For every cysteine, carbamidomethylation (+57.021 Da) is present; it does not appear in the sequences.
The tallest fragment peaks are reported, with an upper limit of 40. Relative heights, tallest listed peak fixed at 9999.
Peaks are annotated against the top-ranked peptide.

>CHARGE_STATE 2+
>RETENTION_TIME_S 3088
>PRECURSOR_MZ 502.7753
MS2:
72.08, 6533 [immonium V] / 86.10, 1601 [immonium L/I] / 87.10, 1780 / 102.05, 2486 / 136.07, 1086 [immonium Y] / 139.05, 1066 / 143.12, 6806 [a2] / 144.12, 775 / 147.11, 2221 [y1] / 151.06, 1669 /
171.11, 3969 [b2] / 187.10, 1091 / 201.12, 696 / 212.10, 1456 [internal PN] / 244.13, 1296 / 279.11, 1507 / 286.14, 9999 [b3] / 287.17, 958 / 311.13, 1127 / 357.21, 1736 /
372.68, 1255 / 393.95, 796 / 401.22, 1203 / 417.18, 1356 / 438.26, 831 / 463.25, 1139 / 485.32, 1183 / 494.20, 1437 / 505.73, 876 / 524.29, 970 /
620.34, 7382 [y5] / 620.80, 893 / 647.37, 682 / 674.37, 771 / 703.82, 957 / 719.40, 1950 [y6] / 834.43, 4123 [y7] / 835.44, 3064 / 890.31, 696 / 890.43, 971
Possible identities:
1) GLDVPNYVK [secure, 99%]
PTMs: none
Chemical formula: C46H73N11O14
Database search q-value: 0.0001
Species: Haloferax mediterranei
Observed mass: 1003.536 Da
Residues the ladder does not order: G1-L2, P5-V8

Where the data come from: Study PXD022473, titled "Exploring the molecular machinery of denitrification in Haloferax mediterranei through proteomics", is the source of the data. The sample was sourced from Haloferax mediterranei ATCC 33500. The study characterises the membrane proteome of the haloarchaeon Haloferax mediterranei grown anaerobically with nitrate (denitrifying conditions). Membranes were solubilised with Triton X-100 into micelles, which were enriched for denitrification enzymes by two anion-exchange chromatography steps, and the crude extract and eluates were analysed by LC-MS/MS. Recorded for this sample: strain: R-4 (ATCC 33500); material: membrane fraction (detergent micelles); genotype: wild type; treatment: anaerobic with 50 mM nitrate (denitrifying); time: 6 days anaerobic incubation; medium: 20% salt water with 0.5% yeast extract; extract: Triton X-100 solubilised membrane proteins; method: reversed-phase peptide LC, positive ESI QTOF, Auto MS/MS. The proteins were cleaved with trypsin. Peptides were fragmented with CID.